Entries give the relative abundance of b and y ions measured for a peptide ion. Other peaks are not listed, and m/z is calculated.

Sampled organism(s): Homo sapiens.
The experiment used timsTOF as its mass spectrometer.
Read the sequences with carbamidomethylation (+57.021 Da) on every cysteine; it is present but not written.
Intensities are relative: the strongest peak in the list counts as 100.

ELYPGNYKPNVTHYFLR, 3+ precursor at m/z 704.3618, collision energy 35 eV
418.724	100 (y(6)^2)
573.806	86 (y(9)^2)
804.918	86 (y(13)^2)
637.854	83 (y(10)^2)
368.200	77 (y(5)^2)
853.444	63 (y(14)^2)
1146.605	54 (y(9))
934.976	53 (y(15)^2)
560.271	51 (b(5))
288.203	45 (y(2))
836.441	37 (y(6))
735.394	33 (y(5))

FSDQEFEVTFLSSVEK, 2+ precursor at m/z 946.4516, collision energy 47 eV
662.372	100 (y(6))
549.288	99 (y(5))
754.304	81 (b(6))
478.193	78 (b(4))
910.488	77 (y(8))
809.440	60 (y(7))
607.236	56 (b(5))
1285.667	56 (y(11))
883.347	44 (b(7))
276.155	44 (y(2))
1009.556	41 (y(9))
462.256	40 (y(4))
1138.599	26 (y(10))
1414.710	6 (y(12))

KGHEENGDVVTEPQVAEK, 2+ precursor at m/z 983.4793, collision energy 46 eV
581.268	100 (b(5))
901.463	98 (y(8))
347.193	82 (y(3))
574.320	81 (y(5))
671.372	63 (y(6))
800.415	59 (y(7))

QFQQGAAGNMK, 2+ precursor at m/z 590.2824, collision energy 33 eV
392.196	100 (y(3))
776.372	97 (y(8))
404.193	72 (b(3))
904.431	69 (y(9))
520.255	67 (y(5))
648.313	64 (y(7))
591.292	63 (y(6))
1051.499	62 (y(10))
449.218	33 (y(4))

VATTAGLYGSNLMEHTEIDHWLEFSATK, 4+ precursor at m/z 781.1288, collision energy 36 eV
788.886	100 (y(13)^2)
1164.042	70 (b(21)^2)
1173.047	66 (y(20)^2)
921.936	62 (y(15)^2)
1144.536	60 (y(19)^2)
795.425	59 (y(7))
559.785	55 (y(9)^2)
614.351	53 (b(7))
987.457	51 (y(16)^2)
738.362	49 (y(12)^2)
673.841	45 (y(11)^2)
857.415	44 (y(14)^2)
553.298	41 (y(5))
1254.579	41 (y(21)^2)
981.504	39 (y(8))
444.245	34 (b(5))
682.341	34 (y(6))
1035.510	34 (b(11))
406.230	33 (y(4))
777.414	33 (b(8))
1118.563	31 (y(9))
248.160	29 (y(2))
1339.631	12 (y(23)^2)